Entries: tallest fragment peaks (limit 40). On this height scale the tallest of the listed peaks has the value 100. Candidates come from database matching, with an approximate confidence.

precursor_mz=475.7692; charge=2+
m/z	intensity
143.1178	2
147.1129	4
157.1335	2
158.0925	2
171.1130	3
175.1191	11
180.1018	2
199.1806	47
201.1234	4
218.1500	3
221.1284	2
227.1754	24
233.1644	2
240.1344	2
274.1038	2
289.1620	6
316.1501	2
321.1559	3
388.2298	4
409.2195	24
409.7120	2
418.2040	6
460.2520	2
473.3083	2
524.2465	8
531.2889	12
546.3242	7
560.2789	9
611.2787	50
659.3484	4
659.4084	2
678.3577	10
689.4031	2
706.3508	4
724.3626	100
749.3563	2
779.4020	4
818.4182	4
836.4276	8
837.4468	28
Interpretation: ILISDAYR
Confidence: very high, 99%
Competing matches: none in contention
Modified residues: none
Formula: C43H71N11O13
Calculated mass: 949.5233 Da
Precursor error: +0.6 ppm
Explained intensity: 74%
Cleavages seen: 6 of 7
Protein's organism: Mus musculus
Precursor neutral mass: 949.524 Da
Residues the ladder does not order: A6-Y7
Explained peaks:
- 724.3626: y6
- 611.2787: y5
- 199.1806: a2
- 837.4468: y7
- 409.2195: y3
- 227.1754: b2
- 175.1191: y1
- 524.2465: y4
- 201.1234: internal IS
- 706.3508: y6-H2O
- 321.1559: y2-NH3
- 158.0925: y1-NH3
- 274.1038: internal SDA
- 316.1501: internal ISD

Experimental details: Derived from Mus musculus. The enzyme used for digestion was trypsin. Which instrument? Q Exactive HF. Fragment m/z values are singly charged equivalents where a charge could be assigned, and as recorded otherwise.